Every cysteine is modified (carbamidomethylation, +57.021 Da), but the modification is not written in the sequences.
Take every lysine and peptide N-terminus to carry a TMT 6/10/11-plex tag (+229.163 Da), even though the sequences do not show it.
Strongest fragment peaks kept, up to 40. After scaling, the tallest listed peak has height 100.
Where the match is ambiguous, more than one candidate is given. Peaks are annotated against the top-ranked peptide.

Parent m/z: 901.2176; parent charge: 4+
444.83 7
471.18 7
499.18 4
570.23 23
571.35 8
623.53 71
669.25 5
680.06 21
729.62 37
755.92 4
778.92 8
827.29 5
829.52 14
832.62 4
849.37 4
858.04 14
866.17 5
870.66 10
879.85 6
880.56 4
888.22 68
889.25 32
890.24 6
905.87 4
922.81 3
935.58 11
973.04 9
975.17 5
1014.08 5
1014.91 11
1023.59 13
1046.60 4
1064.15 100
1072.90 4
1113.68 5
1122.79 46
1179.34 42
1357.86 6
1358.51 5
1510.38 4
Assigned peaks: 888.22: y6, 444.83: y6^2+, 623.53: y7^2+ +K, 680.06: y8^2+ +L, 729.62: y9^2+ +V, 778.92: y10^2+ +V, 858.04: y12^2+ +GT, 922.81: y13^2+ +E, 1046.60: y15^2+ +FT, 879.85: b15^2+, 1023.59: b18^2+ +EGT, 1072.90: b19^2+ +V, 1122.79: b20^2+ +V, 1179.34: b21^2+ +L, 1357.86: b22^2+ +K, 935.58: b16-H2O^2+, 1064.15: b19-H2O^2+, 1113.68: b20-H2O^2+, 829.52: b14^2+ or y11^2+, 973.04: b17^2+ or y14^2+, 1014.91: b18-H2O^2+ or b18-NH3^2+, 889.25: y6 iso1
Best match: TEDGSANAGADYEFTEGTVVLKPGETQK
P(correct): 90%
Modified residues: only the fixed ones | Formula: C148[13C]12H252N35[15N]3O55 | Calculated mass: 3600.8404 Da | Intensity explained: 83% | Cleavages seen: 8 of 27 | Species: Mus musculus | Precursor neutral mass: 3600.841 Da

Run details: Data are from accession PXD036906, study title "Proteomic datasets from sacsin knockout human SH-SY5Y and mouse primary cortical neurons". The sample was prepared from Mus musculus. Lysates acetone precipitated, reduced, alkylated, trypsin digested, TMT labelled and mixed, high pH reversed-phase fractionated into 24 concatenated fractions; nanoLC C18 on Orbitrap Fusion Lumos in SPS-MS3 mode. Digested with trypsin. The experiment used CID for fragmentation. Low-resolution MS/MS; allow 0.5 m/z on fragment masses.